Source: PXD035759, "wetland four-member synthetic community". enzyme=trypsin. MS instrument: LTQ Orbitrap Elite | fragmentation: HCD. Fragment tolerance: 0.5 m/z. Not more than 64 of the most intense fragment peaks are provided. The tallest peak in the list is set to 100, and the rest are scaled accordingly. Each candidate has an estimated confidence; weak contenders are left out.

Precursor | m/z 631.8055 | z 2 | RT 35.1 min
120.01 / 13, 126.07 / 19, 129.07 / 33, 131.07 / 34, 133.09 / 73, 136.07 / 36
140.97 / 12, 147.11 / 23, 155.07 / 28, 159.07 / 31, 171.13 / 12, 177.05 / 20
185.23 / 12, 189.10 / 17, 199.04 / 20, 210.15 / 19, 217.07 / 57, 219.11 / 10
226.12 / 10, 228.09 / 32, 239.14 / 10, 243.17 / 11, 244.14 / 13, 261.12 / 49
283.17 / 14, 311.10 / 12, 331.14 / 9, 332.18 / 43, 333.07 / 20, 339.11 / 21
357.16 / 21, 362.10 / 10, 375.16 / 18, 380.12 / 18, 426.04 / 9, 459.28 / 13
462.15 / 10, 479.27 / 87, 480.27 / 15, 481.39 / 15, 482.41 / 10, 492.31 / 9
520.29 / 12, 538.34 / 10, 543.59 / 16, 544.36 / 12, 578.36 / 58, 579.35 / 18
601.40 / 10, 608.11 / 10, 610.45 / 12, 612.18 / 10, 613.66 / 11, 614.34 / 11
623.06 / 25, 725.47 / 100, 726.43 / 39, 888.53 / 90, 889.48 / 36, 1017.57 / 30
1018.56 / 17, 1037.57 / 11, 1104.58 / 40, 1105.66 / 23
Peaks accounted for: 147.11 = y1+ +K | 261.12 = y2+ +N | 332.18 = y3+ +A | 479.27 = y4+ +F | 578.36 = y5+ +V | 725.47 = y6+ +F | 888.53 = y7+ +Y | 1017.57 = y8+ +E | 1104.58 = y9+ +S | 159.07 = b2+ +GT | 375.16 = b4+ +SE | 538.34 = b5+ +Y | 129.07 = y1-H2O+ | 243.17 = y2-H2O+ | 244.14 = y2-NH3+ | 228.09 = b3-H2O+ | 357.16 = b4-H2O+ | 520.29 = b5-H2O+ | 131.07 = a2+ | 623.06 = precursor-H2O++ | 120.01 = immonium F | 136.07 = immonium Y | 480.27 = y4+ 13C | 579.35 = y5+ 13C | 726.43 = y6+ 13C | 889.48 = y7+ 13C | 1018.56 = y8+ 13C | 1105.66 = y9+ 13C
Top hit: GTSEYFVFANK 99%
Modifications: none; Theoretical neutral mass: 1261.5979 Da; Precursor mass error: -1.2 ppm; Cleavages seen: 9 of 10; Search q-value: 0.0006; Protein: L-fucose isomerase-like protein (Ccel_3469, B8I294); Position in protein: 255-265; Observed mass: 1261.596 Da